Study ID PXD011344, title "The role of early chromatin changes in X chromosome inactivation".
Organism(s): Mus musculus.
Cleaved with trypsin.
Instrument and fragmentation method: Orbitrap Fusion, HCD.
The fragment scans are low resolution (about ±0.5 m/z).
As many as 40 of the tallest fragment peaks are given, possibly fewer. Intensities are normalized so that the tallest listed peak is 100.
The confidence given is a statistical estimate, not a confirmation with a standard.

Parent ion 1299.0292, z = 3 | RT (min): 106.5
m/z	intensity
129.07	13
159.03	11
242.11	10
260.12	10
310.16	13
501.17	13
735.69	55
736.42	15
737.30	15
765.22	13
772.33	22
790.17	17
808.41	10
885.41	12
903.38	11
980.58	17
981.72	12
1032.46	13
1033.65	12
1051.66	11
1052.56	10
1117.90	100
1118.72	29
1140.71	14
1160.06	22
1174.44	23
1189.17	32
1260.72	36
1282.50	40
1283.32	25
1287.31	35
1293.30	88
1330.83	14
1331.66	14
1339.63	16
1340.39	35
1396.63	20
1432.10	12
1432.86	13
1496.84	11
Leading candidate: DGSASGTTLLEALDCILPPTRPTDKPLRLPLQDVYK isolated at M+1
Probability: 0.35
Precursor neutral mass: 3894.066 Da (M+1 peak)
Assignments:
129.07	13	y1-H2O+
159.03	11	unassigned
242.11	10	b3-H2O+
260.12	10	b3+
310.16	13	y2+
501.17	13	unassigned
735.69	55	y12++
736.42	15	unassigned
737.30	15	unassigned
765.22	13	y6+
772.33	22	b9-H2O+
790.17	17	b9+
808.41	10	unassigned
885.41	12	b10-H2O+
903.38	11	b10+
980.58	17	unassigned
981.72	12	unassigned
1032.46	13	b11+
1033.65	12	unassigned
1051.66	11	unassigned
1052.56	10	unassigned
1117.90	100	y19++
1118.72	29	unassigned
1140.71	14	y30+++
1160.06	22	unassigned
1174.44	23	y20++
1189.17	32	unassigned
1260.72	36	y35+++
1282.50	40	y22++
1283.32	25	unassigned
1287.31	35	unassigned
1293.30	88	unassigned
1330.83	14	y23-H2O++
1331.66	14	unassigned
1339.63	16	y23++
1340.39	35	unassigned
1396.63	20	y24++
1432.10	12	y25++
1432.86	13	unassigned
1496.84	11	unassigned